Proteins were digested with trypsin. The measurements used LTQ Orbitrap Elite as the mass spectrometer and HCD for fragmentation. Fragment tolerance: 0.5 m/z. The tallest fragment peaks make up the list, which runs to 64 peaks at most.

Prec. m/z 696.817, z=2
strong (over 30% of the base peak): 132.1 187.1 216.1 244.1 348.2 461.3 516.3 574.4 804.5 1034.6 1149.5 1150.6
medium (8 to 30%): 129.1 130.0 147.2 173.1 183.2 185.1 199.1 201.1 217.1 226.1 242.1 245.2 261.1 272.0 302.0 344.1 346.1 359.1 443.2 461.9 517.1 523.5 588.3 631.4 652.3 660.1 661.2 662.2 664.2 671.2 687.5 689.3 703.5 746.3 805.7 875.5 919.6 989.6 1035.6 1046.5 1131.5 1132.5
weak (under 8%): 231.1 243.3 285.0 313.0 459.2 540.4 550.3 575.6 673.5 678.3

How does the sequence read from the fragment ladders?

The precursor at m/z 696.817 with charge 2+ has a neutral mass of 1391.619 Da.

For the y series, read from the C-terminus and start from water plus a proton (19.018):
y1 147.2: +128.2 = K/Q
y2 261.1: +113.9 = N
y3 348.2: +87.1 = S
y4 461.3: +113.1 = L/I
y5 574.4: +113.1 = L/I
y6 703.5: +129.1 = E
y7 804.5: +101.0 = T
y8 919.6: +115.1 = D
y9 1034.6: +115.0 = D
y10 1149.5: +114.9 = D
Beyond the last y ion, up to the whole peptide (MH+): 243.1 = a gap that may be D + K/Q, or E + N, or G + W, or R + S (this step gives no order)

b series from the N-terminal end, starting value H+ (1.007):
b2 244.1: +243.1 = a gap that may be D + K/Q, or E + N, or G + W, or R + S (this step gives no order)
b3 359.1: +115.0 = D

Putting the steps together: [243.1]DDDTELLSN(K/Q). This is not a full sequence. L is written for L/I.

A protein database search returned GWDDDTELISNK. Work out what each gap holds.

243.1 = GW (calculated 243.101)
The peptide's calculated mass is 1391.620 Da.

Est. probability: 99%
Explained peaks: b2 244.1, y10 1149.5, a2 216.1, y3 348.2, y9 1034.6, y10 13C 1150.6, y5 574.4, y4 461.3, y7 804.5, b2-18 226.1, y9 13C 1035.6, y6 703.5, y1-18 129.1, b3 359.1, y8 919.6, y7 13C 805.7, y1 147.2, y2 261.1, y5 13C 575.6